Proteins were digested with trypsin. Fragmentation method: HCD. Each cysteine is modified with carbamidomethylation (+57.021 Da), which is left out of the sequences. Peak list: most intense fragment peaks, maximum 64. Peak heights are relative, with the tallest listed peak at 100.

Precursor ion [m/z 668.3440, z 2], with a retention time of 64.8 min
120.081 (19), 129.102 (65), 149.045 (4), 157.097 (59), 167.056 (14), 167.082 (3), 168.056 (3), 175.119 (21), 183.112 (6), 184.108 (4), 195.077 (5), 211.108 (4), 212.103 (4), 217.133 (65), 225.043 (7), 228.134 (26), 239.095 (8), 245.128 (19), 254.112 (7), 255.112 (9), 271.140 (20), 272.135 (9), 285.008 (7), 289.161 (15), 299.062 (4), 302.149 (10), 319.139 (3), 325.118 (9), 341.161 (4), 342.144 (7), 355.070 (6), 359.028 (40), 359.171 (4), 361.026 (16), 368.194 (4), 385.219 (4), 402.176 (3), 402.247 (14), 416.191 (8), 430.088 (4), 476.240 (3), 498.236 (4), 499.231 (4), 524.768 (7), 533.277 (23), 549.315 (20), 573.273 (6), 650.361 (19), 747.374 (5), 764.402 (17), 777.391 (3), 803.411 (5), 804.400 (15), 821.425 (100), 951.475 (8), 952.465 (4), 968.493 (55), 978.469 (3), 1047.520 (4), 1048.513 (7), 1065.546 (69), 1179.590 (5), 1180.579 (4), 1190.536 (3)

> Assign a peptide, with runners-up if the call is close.
[+43.0058]-LNPFGNTFLNR (0.99)

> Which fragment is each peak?
120.081 -> immonium F, 129.102 -> a1, 157.097 -> b1, 175.119 -> y1, 184.108 -> int NP-CO, 212.103 -> int NP, 217.133 -> int PF-CO, 228.134 -> int LN, 245.128 -> int PF, 254.112 -> b2-NH3, 271.140 -> b2, 272.135 -> y2-NH3, 289.161 -> y2, 302.149 -> int PFG, 319.139 -> int FGN, 359.171 -> int NPF, 368.194 -> b3, 385.219 -> y3-NH3, 402.247 -> y3, 416.191 -> int NPFG, 476.240 -> y8-NH3^2, 498.236 -> b4-NH3, 524.768 -> y9-NH3^2, 533.277 -> y9^2, 549.315 -> y4, 650.361 -> y5, 747.374 -> y6-NH3, 764.402 -> y6, 803.411 -> y7-H2O, 804.400 -> y7-NH3, 821.425 -> y7, 951.475 -> y8-NH3, 968.493 -> y8, 1047.520 -> b9, 1048.513 -> y9-NH3, 1065.546 -> y9, 1179.590 -> y10